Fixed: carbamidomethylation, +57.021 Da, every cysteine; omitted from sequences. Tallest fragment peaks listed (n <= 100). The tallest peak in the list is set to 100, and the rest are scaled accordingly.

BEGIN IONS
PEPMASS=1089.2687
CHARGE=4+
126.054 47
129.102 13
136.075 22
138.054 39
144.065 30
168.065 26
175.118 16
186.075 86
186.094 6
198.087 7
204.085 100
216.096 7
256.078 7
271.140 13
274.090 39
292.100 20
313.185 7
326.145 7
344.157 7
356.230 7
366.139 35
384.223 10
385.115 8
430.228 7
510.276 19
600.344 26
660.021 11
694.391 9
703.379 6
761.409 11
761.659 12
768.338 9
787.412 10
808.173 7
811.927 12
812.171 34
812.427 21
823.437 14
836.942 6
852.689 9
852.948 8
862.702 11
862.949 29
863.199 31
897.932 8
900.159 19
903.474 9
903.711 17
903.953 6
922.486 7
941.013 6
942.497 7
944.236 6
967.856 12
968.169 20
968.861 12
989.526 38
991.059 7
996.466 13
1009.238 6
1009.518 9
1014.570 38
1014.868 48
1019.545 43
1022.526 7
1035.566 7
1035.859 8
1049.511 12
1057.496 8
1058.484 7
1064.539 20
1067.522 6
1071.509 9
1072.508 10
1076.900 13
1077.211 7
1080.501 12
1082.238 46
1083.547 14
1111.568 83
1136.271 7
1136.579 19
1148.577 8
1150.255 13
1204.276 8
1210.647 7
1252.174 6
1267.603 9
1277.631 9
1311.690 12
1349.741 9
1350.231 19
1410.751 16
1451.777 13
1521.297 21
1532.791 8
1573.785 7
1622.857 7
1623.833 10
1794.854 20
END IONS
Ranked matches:
#1 NTQPVAKSTHPPPLPAKEEPVEALTFSR and O-linked sugar of composition HexNAc2Hex2NeuAc2 (+1312.455 Da), position not fixed by the fragments, good
Assignments: 138.054: oxonium HexNAc fragment, 144.065: oxonium HexNAc fragment, 168.065: oxonium HexNAc-2H2O, 175.118: y1, 186.075: oxonium HexNAc-H2O, 198.087: b2-H2O, 204.085: oxonium HexNAc, 216.096: b2, 274.090: oxonium NeuAc-H2O, 292.100: oxonium NeuAc, 326.145: b3-H2O, 344.157: b3, 366.139: oxonium HexHexNAc, 510.276: y4, 660.021: y18+++, 694.391: y6, 703.379: y12++, 787.412: y14++, 811.927: Y1++++, 812.171: Y1++++ isotope, 812.427: Y1++++ 2nd isotope, 823.437: y7, 900.159: y25+++, 922.486: y8, 941.013: y17++, 989.526: y18++, 1019.545: y9, 1064.539: b10, 1082.238: Y1+++, 1148.577: y10, 1277.631: y11, 1349.741: y25++, 1350.231: y25++ isotope, 1451.777: b14-NH3, 1521.297: Y0++, 1622.857: Y1++

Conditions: The sample material stems from Homo sapiens. Sample details: material: integrin adhesion complexes from keratinocytes; time: 72 h culture; extract: DTBP-crosslinked integrin adhesion complex isolation, in-gel trypsin digestion. The sample was digested using trypsin. Analysis was carried out on Q Exactive HF.